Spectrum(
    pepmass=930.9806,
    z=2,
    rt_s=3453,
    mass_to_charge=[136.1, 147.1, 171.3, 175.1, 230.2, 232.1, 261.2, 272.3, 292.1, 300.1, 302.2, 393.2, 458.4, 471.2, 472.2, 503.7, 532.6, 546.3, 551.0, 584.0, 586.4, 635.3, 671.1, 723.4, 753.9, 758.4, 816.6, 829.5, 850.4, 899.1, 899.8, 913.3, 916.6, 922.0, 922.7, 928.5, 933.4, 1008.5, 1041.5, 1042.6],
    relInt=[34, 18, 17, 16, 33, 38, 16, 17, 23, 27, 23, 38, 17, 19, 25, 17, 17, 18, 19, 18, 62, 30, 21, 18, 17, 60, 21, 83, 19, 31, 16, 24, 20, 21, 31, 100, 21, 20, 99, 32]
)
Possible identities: {"NDYQNK(cam)IVAGDQIIGR": "probable"}
Mods: carbamidomethylation on K6 | Theoretical neutral mass: 1859.9490 Da | Explained intensity: 62% | Bonds covered: 12 of 15 | Residues whose order the peaks leave open: N1-D2, G10-D11
Fragment matches:
ion	m/z
imm Y	136.1
y1	175.1
b2	230.2
y2	232.1
b3	393.2
y4	458.4
y5	586.4
b5	635.3
y12++	671.1
y7	758.4
y14++	816.6
y8	829.5
b7-NH3	916.6
p-H2O++	922.0
y9	928.5
b7	933.4
y10	1041.5
y10 13C	1042.6

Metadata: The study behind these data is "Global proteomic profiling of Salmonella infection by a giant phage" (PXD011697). Sample details: organism: Salmonella enterica serovar Typhimurium; material: cells; medium: M9CA medium with glucose. Proteins were subjected to digestion with trypsin. Which instrument? Orbitrap Fusion Lumos. Expect fragment mass errors of up to 0.5 m/z.